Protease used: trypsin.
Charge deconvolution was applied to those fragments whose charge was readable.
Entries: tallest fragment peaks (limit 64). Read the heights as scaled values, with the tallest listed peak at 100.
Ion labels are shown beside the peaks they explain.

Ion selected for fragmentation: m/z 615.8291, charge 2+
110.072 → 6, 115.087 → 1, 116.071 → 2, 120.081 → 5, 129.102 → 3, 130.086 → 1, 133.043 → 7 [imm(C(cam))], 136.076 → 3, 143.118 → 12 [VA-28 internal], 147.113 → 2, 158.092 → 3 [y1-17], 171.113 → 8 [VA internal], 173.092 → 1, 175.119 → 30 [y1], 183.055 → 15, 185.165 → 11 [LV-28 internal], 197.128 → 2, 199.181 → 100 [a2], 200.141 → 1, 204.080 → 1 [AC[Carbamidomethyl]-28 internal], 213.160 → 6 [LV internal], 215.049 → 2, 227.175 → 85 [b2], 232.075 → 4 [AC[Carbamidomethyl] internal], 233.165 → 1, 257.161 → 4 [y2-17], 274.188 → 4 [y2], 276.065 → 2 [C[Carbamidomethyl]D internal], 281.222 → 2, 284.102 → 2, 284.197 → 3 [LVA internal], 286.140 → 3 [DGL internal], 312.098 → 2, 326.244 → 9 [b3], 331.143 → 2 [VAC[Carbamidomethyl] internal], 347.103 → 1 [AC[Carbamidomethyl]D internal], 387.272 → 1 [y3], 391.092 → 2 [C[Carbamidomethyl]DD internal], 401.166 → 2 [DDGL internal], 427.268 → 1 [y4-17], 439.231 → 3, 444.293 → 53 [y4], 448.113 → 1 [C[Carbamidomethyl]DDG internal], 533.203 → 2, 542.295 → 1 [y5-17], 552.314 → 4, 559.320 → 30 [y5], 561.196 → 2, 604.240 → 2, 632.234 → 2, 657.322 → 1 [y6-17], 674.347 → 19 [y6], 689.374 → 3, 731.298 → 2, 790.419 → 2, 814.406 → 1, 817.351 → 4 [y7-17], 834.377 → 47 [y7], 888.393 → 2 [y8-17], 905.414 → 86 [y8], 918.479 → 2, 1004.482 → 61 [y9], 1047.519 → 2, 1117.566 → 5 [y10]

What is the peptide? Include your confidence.
* LLVAC[Carbamidomethyl]DDGLVR [0.99]

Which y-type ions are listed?
y1, y2, y3, y4, y5, y6, y7, y8, y9 and y10.